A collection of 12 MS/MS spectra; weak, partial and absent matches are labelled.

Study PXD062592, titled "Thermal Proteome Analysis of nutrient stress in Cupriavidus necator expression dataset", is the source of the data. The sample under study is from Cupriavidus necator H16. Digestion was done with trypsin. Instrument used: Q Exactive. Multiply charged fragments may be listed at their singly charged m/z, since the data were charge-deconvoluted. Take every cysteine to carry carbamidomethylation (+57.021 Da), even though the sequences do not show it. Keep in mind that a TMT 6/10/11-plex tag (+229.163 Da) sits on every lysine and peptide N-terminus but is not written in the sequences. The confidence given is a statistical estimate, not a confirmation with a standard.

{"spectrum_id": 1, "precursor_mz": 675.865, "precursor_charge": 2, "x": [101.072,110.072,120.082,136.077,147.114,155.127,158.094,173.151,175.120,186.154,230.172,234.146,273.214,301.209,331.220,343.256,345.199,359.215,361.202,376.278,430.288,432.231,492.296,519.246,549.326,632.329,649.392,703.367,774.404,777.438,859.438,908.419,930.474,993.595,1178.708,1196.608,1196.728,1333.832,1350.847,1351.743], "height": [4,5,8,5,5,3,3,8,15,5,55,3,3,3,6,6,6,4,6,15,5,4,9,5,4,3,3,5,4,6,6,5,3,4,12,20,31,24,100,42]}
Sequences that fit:
1) EASGIGDAFVR (more likely than not)
Assigned peaks: 230.172 = intact tag; 175.120 = y1+; 492.296 = y4+; 120.082 = F immonium; 859.438 = b7+; 331.220 = a1+; 777.438 = y7+; 359.215 = b1+; 930.474 = b8+; 158.094 = y1-NH3+

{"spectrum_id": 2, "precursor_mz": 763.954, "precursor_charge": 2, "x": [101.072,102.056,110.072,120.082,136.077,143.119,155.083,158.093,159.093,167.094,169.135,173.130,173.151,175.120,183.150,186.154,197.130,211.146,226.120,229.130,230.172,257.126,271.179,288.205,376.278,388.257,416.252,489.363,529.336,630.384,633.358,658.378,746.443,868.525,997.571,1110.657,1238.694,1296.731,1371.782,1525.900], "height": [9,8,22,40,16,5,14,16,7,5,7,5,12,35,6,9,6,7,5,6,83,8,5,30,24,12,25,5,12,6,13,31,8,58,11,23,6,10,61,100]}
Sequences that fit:
1) WLEPLLAGEIR at M+1 (almost certain)
PTMs: only the fixed ones
Calculated mass: 1524.8867 Da
Bond coverage: 6 of 10
Assigned peaks: 1525.900 = precursor+; 230.172 = intact tag; 868.525 = b5+; 175.120 = y1+; 658.378 = b3+; 288.205 = y2+; 416.252 = b1+; 1110.657 = y10+; 158.093 = y1-NH3+; 388.257 = a1+; 529.336 = b2+; 997.571 = y9+; 102.056 = E immonium; 159.093 = W immonium; 630.384 = a3+; 1238.694 = b9+; 271.179 = y2-NH3+

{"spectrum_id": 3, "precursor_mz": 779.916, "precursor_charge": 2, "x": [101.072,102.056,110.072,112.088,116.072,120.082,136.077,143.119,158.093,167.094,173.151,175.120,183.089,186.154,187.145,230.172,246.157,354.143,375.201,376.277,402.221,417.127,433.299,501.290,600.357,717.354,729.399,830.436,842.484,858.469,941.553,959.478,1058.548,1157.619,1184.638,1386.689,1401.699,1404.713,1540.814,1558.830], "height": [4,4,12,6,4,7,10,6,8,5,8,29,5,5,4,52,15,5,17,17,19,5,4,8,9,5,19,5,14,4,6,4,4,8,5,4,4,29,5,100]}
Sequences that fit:
1) GN[Deamidated]VVELVAGDEAR (almost certain)
PTMs: deamidation on N2
Calculated mass: 1557.8201 Da
Bond coverage: 9 of 12
Assigned peaks: 1558.830 = precursor+; 230.172 = intact tag; 175.120 = y1+; 402.221 = b2+; 729.399 = b5+; 375.201 = y3+; 246.157 = y2+; 842.484 = b6+; 600.357 = b4+; 1157.619 = y11+; 158.093 = y1-NH3+; 501.290 = b3+; 112.088 = R-NH3 immonium; 941.553 = b7+; 830.436 = y8+; 1184.638 = b10+; 717.354 = y7+; 959.478 = y9+; 1058.548 = y10+; 102.056 = E immonium

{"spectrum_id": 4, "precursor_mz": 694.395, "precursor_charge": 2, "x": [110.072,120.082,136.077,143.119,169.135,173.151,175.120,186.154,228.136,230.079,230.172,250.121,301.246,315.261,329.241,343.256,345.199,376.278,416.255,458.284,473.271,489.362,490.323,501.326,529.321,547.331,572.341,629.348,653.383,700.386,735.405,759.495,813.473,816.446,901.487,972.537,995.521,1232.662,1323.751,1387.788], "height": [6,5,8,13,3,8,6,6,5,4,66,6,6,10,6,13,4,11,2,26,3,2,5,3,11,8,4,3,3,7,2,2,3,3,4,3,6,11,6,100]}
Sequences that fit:
1) WGVYYNK (highly likely)
PTMs: only the fixed ones
Calculated mass: 1386.7702 Da
Bond coverage: 6 of 6
Assigned peaks: 1387.788 = precursor+; 230.172 = intact tag; 376.278 = y1+; 136.077 = Y immonium; 490.323 = y2+; 572.341 = b3+; 816.446 = y4+; 972.537 = y6+; 473.271 = b2+; 653.383 = y3+; 416.255 = b1+; 735.405 = b4+

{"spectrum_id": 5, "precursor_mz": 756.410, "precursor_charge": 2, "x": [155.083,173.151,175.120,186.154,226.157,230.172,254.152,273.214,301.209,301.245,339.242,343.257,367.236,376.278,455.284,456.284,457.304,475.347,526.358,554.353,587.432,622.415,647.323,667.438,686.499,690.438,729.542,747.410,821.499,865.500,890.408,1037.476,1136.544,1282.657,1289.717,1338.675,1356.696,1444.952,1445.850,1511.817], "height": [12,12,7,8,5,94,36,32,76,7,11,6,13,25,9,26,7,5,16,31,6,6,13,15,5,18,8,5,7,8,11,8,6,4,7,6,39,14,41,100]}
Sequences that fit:
1) GGSTDNEFVK (more likely than not)
Assigned peaks: 1511.817 = precursor+; 230.172 = intact tag; 376.278 = y1+; 647.323 = b5+; 890.408 = b7+; 865.500 = y5+; 1037.476 = b8+; 1136.544 = b9+; 622.415 = y3+; 747.410 = precursor-H2O++; 475.347 = y2+

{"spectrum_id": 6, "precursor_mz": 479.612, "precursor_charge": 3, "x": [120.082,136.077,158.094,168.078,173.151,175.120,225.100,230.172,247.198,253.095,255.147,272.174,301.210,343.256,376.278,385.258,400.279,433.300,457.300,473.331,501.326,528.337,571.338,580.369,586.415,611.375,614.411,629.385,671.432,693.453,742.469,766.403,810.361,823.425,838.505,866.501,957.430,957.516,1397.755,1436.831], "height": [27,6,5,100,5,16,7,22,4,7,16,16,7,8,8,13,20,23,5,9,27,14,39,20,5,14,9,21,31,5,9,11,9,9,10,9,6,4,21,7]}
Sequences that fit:
1) IGTQLDRVQR and a sodium ion in place of a proton (+21.982 Da), position not fixed by the fragments (highly likely)
Assigned peaks: 501.326 = b3+; 230.172 = intact tag; 629.385 = b4+; 400.279 = b2+; 175.120 = y1+; 611.375 = b4-H2O+; 742.469 = b5+; 473.331 = a3+; 343.256 = b1+; 1436.831 = precursor+; 158.094 = y1-NH3+

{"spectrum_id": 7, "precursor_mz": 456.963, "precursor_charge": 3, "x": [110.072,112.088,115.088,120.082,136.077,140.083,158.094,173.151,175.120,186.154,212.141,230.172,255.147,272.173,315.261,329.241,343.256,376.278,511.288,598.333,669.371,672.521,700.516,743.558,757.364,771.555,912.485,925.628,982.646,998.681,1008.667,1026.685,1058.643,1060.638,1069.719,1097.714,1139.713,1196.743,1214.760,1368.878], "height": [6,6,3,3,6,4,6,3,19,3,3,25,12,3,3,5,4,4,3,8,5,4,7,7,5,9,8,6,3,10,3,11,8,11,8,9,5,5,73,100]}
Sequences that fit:
1) LKAPGTAPR (almost certain)
PTMs: only the fixed ones
Calculated mass: 1367.8655 Da
Bond coverage: 7 of 8
Assigned peaks: 1368.878 = precursor+; 230.172 = intact tag; 175.120 = y1+; 255.147 = y2-NH3+; 1026.685 = b6+; 998.681 = a6+; 1097.714 = b7+; 771.555 = b3+; 598.333 = y6+; 1069.719 = a7+; 700.516 = b2+; 743.558 = a3+; 925.628 = b5+; 112.088 = R-NH3 immonium; 158.094 = y1-NH3+; 669.371 = y7+; 343.256 = b1+; 672.521 = a2+; 1008.667 = b6-H2O+; 272.173 = y2+; 315.261 = a1+

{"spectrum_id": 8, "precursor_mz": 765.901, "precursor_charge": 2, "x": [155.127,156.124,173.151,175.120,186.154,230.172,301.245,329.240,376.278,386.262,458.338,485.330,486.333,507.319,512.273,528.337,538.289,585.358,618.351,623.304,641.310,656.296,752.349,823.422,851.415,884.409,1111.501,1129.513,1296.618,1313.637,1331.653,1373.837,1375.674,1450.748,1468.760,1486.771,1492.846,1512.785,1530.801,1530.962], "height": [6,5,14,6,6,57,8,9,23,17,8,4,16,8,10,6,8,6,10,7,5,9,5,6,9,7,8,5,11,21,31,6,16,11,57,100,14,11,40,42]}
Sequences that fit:
1) VGAATEVEMK plus a calcium ion in place of two protons (+37.947 Da), site not determined (about even)
Assigned peaks: 230.172 = intact tag; 1530.801 = precursor+; 376.278 = y1+; 386.262 = b2+; 329.240 = b1+; 656.296 = y3-H2O+; 507.319 = y2+; 301.245 = a1+; 884.409 = y5-H2O+; 528.337 = b4+

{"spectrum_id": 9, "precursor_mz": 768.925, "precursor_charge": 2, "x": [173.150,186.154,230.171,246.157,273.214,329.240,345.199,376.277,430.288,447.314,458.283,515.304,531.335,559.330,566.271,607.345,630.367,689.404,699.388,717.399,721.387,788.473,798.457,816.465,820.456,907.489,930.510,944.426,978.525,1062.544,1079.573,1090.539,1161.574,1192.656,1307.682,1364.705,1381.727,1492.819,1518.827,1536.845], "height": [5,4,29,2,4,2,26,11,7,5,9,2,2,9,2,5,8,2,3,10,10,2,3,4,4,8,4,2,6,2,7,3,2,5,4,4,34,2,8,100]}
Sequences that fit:
1) DITASVNCAK (almost certain)
PTMs: only the fixed ones
Calculated mass: 1535.8383 Da
Bond coverage: 9 of 9
Assigned peaks: 1536.845 = precursor+; 230.171 = intact tag; 345.199 = b1+; 376.277 = y1+; 721.387 = y4+; 717.399 = b5+; 458.283 = b2+; 559.330 = b3+; 630.367 = b4+; 907.489 = y6+; 1079.573 = y8+; 430.288 = a2+; 978.525 = y7+; 447.314 = y2+; 607.345 = y3+; 1192.656 = y9+; 820.456 = y5+; 930.510 = b7+; 816.465 = b6+; 798.457 = b6-H2O+; 699.388 = b5-H2O+; 1090.539 = b8+; 1161.574 = b9+; 1062.544 = y8-NH3+; 788.473 = a6+; 689.404 = a5+; 531.335 = a3+

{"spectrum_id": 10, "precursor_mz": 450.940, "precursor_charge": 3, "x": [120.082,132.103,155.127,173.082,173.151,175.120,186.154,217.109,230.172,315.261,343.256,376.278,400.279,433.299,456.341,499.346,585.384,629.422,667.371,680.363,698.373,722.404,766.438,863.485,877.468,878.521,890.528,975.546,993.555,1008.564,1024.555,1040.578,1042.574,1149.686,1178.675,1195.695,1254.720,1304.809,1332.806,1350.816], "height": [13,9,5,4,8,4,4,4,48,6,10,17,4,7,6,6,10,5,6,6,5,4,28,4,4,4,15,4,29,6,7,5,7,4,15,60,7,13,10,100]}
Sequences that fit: not identified

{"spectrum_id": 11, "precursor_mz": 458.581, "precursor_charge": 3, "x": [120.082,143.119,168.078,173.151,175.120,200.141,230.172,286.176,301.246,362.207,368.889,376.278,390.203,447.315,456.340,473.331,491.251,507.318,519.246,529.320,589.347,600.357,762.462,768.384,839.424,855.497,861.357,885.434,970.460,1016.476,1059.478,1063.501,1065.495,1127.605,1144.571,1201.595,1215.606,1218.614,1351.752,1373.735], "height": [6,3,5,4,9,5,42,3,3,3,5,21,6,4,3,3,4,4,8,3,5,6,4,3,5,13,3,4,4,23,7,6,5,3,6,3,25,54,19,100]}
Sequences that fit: no peptide assigned

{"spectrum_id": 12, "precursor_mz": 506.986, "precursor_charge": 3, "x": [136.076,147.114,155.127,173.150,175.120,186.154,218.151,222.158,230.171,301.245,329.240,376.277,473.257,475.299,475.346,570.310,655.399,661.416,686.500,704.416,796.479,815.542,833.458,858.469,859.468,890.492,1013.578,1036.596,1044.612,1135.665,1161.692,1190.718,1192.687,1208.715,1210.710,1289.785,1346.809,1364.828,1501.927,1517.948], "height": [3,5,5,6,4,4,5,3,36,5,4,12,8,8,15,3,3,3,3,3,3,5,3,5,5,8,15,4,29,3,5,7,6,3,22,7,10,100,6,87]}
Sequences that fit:
1) VKENDVK (almost certain)
PTMs: only the fixed ones
Calculated mass: 1517.9386 Da
Bond coverage: 5 of 6
Assigned peaks: 230.171 = intact tag; 1044.612 = b5+; 475.346 = y2+; 376.277 = y1+; 1190.718 = y6+; 815.542 = b3+; 301.245 = a1+; 329.240 = b1+; 686.500 = b2+; 704.416 = y4+; 833.458 = y5+